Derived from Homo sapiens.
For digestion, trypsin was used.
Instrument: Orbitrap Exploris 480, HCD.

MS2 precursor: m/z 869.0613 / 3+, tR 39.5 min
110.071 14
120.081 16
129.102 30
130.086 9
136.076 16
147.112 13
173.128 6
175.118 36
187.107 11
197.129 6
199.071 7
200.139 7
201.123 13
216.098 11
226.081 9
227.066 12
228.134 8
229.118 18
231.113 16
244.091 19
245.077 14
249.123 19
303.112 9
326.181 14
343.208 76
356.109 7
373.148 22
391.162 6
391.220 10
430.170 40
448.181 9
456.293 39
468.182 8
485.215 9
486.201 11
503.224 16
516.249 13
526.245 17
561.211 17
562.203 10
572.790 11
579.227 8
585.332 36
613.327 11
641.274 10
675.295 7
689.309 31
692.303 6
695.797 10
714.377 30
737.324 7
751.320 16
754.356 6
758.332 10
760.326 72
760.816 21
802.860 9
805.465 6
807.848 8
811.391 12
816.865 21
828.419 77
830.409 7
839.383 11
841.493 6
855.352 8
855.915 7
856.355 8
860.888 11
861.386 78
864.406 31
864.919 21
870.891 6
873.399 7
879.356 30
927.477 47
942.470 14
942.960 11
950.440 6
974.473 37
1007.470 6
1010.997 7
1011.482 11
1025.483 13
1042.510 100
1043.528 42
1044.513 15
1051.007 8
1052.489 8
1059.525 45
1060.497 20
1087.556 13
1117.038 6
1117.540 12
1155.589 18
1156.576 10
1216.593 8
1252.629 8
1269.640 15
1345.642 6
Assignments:
| m/z | ion |
|---|---|
| 1042.510 | y9 |
| 828.419 | y7 |
| 343.208 | y3 |
| 927.477 | y8 |
| 430.170 | b4-H2O |
| 456.293 | y4 |
| 585.332 | y5 |
| 175.118 | y1 |
| 714.377 | y6 |
| 373.148 | b3-H2O |
| 249.123 | a2 |
| 1155.589 | y10 |
| 561.211 | b5-H2O |
| 120.081 | immonium F |
| 1269.640 | y11 |
| 326.181 | y3-NH3 |
| 1025.483 | y9-NH3 |
| 811.391 | y7-NH3 |
| 562.203 | b5-NH3 |
| 303.112 | int NGM |
| 448.181 | b4 |
| 579.227 | b5 |
| 1252.629 | y11-NH3 |
| 692.303 | b6 |
| 391.162 | b3 |
Best candidate: EFNGMINGETNENIDVNEELPAR - strong / ENFGMINGETNENIDVNEELPAR - very weak
Modified residues: none
Formula: C108H169N31O42S
Theoretical neutral mass: 2604.1762 Da
Cleavages seen: 14 of 22
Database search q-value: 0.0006
Order not fixed by the main ion series: E1-N3, N7-E12, P21-A22